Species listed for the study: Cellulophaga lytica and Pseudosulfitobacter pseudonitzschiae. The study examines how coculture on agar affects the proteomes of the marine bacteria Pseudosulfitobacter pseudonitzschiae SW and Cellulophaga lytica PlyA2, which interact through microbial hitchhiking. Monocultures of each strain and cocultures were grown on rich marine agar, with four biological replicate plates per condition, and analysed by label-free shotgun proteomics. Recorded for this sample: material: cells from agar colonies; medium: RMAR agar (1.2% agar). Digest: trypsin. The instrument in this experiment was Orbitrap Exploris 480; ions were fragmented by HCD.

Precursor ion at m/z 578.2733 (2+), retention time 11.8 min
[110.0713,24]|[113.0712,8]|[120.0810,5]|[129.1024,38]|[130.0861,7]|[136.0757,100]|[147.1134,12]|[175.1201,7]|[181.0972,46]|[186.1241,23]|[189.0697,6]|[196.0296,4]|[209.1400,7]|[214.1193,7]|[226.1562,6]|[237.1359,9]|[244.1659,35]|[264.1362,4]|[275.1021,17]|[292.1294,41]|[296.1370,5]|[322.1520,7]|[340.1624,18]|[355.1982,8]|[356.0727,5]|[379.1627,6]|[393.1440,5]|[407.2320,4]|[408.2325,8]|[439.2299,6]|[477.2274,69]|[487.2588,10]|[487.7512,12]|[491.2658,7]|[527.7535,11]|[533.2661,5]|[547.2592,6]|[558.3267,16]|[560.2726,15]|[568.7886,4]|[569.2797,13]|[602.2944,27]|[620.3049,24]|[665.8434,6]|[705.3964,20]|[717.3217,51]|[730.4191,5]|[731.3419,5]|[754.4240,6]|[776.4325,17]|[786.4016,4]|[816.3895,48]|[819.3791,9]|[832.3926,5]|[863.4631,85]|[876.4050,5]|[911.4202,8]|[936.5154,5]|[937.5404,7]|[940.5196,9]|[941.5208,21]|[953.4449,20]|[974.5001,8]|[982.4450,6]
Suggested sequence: TTHVDYYTR (highly likely, 90%)
PTMs: none | Molecular formula: C51H74N14O17 | Calculated monoisotopic mass: 1154.5356 Da | Share of listed intensity explained: 37% | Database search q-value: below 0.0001 | Species: Cellulophaga lytica | Measured neutral mass: 1154.532 Da | Order not fixed by the main ion series: Y7-T8
Fragment ions: 136.0757 = immonium Y, 477.2274 = y7^2+, 717.3217 = b6, 816.3895 = y6, 602.2944 = y4, 110.0713 = immonium H, 953.4449 = y7, 340.1624 = b3, 527.7535 = y8^2+, 322.1520 = b3-18, 175.1201 = y1, 439.2299 = b4
Looks chimeric with: YQSAFGKEPK/2 at m/z 577.80, with 147.1134 = y1, 244.1659 = y2, 292.1294 = b2, 379.1627 = b3, 558.3267 = y5, 705.3964 = y6, 776.4325 = y7, 863.4631 = y8